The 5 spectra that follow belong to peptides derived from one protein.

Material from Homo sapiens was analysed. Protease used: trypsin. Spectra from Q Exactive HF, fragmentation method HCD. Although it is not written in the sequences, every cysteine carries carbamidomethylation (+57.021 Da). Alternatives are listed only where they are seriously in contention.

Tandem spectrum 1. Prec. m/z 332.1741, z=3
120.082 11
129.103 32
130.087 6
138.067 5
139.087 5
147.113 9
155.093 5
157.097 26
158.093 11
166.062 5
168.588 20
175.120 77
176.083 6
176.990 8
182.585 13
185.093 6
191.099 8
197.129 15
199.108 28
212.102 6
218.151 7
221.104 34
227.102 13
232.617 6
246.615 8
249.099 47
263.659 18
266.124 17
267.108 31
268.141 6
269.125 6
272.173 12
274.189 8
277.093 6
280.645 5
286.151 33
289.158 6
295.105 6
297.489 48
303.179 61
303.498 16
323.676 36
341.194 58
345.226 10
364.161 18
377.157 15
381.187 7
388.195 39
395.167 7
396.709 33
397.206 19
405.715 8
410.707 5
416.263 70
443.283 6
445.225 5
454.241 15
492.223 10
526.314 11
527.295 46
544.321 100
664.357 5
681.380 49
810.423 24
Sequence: SPEHQLQR (99%)
Fragment annotation:
175.120	y1
303.179	y2
416.263	y3
544.321	y4
681.380	y5
341.194	y5^2
810.423	y6
405.715	y6^2
454.241	y7^2
185.093	b2
158.093	y1-NH3
286.151	y2-NH3
526.314	y4-H2O
527.295	y4-NH3
664.357	y5-NH3
396.709	y6-H2O^2
397.206	y6-NH3^2
157.097	a2
199.108	internal PE-CO
227.102	internal PE
249.099	internal EH-H2O
266.124	internal HQ
267.108	internal EH
364.161	internal PEH
377.157	internal EHQ-H2O
395.167	internal EHQ
492.223	internal PEHQ

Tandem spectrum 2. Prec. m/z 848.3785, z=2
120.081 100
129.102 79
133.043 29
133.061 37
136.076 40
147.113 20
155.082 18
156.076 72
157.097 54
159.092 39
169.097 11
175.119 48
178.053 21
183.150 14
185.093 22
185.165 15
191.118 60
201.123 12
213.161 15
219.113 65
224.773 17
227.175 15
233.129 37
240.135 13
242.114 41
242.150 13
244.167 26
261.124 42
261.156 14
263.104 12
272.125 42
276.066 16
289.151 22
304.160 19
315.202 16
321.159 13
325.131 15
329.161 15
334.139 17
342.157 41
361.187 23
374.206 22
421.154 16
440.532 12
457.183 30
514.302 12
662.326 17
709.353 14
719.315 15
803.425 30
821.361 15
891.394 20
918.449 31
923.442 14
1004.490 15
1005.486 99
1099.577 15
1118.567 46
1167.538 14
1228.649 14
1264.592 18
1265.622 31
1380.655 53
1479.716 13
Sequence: GVDCPYLATYVDWH (99%)
Fragment annotation:
156.076	y1
342.157	y2
457.183	y3
719.315	y5
891.394	y7
1004.490	y8
1167.538	y9
1264.592	y10
157.097	b2
272.125	b3
129.102	a2
374.206	internal PYL
421.154	internal CPY
709.353	internal PYLATY
133.043	Imm-C(cam)
136.076	Imm-Y
159.092	Imm-W

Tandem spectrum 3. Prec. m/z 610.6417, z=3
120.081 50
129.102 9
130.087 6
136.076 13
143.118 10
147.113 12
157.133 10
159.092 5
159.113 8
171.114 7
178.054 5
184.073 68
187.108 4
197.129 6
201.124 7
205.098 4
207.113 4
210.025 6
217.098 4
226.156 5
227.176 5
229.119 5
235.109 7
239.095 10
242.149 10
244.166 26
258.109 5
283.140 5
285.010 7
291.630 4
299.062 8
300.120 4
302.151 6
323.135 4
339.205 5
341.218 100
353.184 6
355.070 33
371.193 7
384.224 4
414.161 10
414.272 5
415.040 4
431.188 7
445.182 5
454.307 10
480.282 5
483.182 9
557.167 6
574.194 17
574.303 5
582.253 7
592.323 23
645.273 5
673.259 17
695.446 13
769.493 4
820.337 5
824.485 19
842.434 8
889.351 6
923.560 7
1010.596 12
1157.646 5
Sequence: PSDNCVFSVELQLPPK (99%)
Fragment annotation:
147.113	y1
244.166	y2
341.218	y3
171.114	y3^2
454.307	y4
695.446	y6
824.485	y7
923.560	y8
1010.596	y9
1157.646	y10
300.120	b3
414.161	b4
574.194	b5
673.259	b6
820.337	b7
129.102	y1-H2O
130.087	y1-NH3
226.156	y2-H2O
557.167	b5-NH3
889.351	b8-H2O
159.113	internal SV-CO
187.108	internal SV
201.124	internal VE-CO
207.113	internal FS-CO
217.098	internal FS-H2O
229.119	internal VE
235.109	internal FS
242.149	internal LQ
339.205	internal QLP
353.184	internal ELQ-H2O
371.193	internal ELQ
120.081	Imm-F

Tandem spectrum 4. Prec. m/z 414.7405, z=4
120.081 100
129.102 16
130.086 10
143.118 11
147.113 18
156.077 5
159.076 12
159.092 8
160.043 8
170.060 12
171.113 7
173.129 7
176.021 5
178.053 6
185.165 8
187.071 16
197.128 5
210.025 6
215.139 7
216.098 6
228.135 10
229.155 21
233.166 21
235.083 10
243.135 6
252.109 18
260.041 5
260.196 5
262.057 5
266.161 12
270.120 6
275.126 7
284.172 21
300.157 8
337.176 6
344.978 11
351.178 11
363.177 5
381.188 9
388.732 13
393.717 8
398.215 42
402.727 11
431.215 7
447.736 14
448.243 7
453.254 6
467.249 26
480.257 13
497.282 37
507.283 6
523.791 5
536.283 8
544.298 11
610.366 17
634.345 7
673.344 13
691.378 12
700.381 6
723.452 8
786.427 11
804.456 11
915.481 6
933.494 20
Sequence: FLHHVGLELLVNHK (99%)
Fragment annotation:
147.113	y1
284.172	y2
497.282	y4
610.366	y5
723.452	y6
398.215	b3
634.345	b5
804.456	b7
402.727	b7^2
933.494	b8
467.249	b8^2
523.791	b9^2
129.102	y1-H2O
130.086	y1-NH3
266.161	y2-H2O
381.188	y3-NH3
480.257	y4-NH3
337.176	b6-H2O^2
393.717	b7-H2O^2
915.481	b8-H2O
233.166	a2
143.118	internal GL-CO
171.113	internal GL
215.139	internal LE-CO
243.135	internal LE
252.109	internal NH
275.126	internal HH
300.157	internal GLE
351.178	internal VNH
431.215	internal HHVG
120.081	Imm-F

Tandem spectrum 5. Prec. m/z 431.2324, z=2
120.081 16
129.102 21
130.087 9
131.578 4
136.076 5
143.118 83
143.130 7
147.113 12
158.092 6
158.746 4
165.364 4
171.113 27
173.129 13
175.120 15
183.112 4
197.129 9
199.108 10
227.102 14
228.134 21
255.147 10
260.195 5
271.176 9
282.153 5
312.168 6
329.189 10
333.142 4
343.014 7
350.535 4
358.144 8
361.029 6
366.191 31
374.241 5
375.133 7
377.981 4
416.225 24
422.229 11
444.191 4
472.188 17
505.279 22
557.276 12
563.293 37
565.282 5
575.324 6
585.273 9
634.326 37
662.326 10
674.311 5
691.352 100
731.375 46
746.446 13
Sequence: GLGAFSGPR (99%)
Fragment annotation:
175.120	y1
329.189	y3
416.225	y4
563.293	y5
282.153	y5^2
634.326	y6
691.352	y7
171.113	b2
228.134	b3
158.092	y1-NH3
255.147	y2-NH3
312.168	y3-NH3
143.118	a2
422.229	precursor-H2O^2
120.081	Imm-F

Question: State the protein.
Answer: Amine oxidase [copper-containing] 3 (AOC3, Q16853).

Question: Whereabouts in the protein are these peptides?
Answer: PSDNCVFSVELQLPPK (91-106), FLHHVGLELLVNHK (239-252), GLGAFSGPR (340-348), GVDCPYLATYVDWH (401-414), SPEHQLQR (554-561).

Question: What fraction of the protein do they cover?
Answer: 61 out of 763 residues (8%).